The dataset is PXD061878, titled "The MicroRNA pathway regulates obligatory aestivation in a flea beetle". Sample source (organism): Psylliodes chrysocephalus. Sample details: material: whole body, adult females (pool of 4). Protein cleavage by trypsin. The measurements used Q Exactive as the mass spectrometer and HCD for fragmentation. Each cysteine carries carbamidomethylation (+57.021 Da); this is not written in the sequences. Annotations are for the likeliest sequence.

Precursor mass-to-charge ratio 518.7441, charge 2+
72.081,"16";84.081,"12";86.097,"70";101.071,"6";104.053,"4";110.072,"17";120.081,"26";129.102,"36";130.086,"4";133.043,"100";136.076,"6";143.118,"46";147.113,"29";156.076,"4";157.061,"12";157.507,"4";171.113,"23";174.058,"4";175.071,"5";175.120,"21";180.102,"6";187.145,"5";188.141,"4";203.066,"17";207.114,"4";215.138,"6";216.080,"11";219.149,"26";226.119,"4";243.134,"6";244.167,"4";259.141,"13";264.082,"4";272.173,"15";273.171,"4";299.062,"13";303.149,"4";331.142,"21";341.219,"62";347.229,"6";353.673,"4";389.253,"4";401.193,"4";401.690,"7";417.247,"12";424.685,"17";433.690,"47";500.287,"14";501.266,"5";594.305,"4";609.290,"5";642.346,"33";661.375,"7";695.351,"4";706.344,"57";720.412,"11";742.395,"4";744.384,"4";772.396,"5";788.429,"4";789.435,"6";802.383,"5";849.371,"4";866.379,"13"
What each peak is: 147.113 = y(1)+ +K, 609.290 = y(5)+, 706.344 = y(6)+ +P, 353.673 = y(6)++, 866.379 = y(7)+ +C, 433.690 = y(7)++, 171.113 = b(2)+ +GL, 331.142 = b(3)+ +C, 129.102 = y(1)-H2O+, 130.086 = y(1)-NH3+, 642.346 = y(6)-CH4SO+, 401.690 = y(7)-CH4SO++, 424.685 = y(7)-H2O++, 143.118 = a(2)+, 303.149 = a(3)+, 84.081 = immonium K-NH3, 86.097 = immonium L/I, 104.053 = immonium M, 133.043 = immonium C(cam)
Sequence: GLCPSM[Oxidation]IDK 0.95
Monoisotopic mass: 1035.4729 Da
Backbone bonds with an ion: 4 of 8
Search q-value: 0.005
Protein match: Saposin B-type domain-containing protein (PSYICH_LOCUS3014, A0A9P0G9Q4)
Location: 65-73
Taxon: Psylliodes chrysocephalus